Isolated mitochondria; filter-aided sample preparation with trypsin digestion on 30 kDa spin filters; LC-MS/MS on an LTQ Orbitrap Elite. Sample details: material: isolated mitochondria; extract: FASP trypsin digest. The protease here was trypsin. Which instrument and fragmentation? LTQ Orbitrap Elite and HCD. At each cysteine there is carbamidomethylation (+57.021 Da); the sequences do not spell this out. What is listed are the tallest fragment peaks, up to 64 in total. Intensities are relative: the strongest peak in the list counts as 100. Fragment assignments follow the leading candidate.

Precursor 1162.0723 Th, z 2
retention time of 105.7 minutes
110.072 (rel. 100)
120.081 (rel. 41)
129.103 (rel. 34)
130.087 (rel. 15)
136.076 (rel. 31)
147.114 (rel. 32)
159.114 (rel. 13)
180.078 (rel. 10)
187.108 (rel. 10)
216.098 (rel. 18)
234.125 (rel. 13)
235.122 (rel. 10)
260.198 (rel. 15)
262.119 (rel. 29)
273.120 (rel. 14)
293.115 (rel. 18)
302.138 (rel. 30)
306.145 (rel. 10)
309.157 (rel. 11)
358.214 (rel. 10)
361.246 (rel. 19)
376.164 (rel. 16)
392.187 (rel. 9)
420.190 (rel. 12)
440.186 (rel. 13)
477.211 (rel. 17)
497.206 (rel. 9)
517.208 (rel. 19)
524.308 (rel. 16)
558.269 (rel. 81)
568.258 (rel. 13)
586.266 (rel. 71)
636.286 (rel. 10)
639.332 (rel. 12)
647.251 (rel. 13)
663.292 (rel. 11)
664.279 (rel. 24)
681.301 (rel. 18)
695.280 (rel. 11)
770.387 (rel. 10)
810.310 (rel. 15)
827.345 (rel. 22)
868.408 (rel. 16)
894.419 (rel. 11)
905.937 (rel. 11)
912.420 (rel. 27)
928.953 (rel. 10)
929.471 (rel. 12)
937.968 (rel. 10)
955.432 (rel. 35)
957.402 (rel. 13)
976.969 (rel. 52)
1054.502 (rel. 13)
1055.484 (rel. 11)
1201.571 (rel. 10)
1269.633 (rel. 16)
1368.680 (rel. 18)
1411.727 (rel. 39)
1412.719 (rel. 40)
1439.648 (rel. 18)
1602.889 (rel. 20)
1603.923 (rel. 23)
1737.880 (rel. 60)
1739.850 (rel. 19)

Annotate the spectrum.
147.114,y1
260.198,y2
361.246,y3
524.308,y4
639.332,y5
868.408,y8
955.432,y9
1054.502,y10
1201.571,y11
1411.727,y13
770.387,y14²⁺
1737.880,y16
937.968,y17²⁺
187.108,b2
302.138,b3
586.266,b5
912.420,b8
1269.633,b11
1368.680,b12
129.103,y1-H2O
130.087,y1-NH3
928.953,y17-H2O²⁺
929.471,y17-NH3²⁺
568.258,b5-H2O
894.419,b8-H2O
159.114,a2
558.269,a5
235.122,internal HP
358.214,internal PLF
110.072,imm. H
120.081,imm. F
136.076,imm. Y
1412.719,y13 13C

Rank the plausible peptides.
* SVDFHPTQPLFVSGGDDYTIK	99%

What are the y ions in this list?
y1, y2, y3, y4, y5, y8, y9, y10, y11, y13, y14, y16 and y17.

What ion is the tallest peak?
That peak, m/z 110.072, is imm. H: the immonium ion of histidine.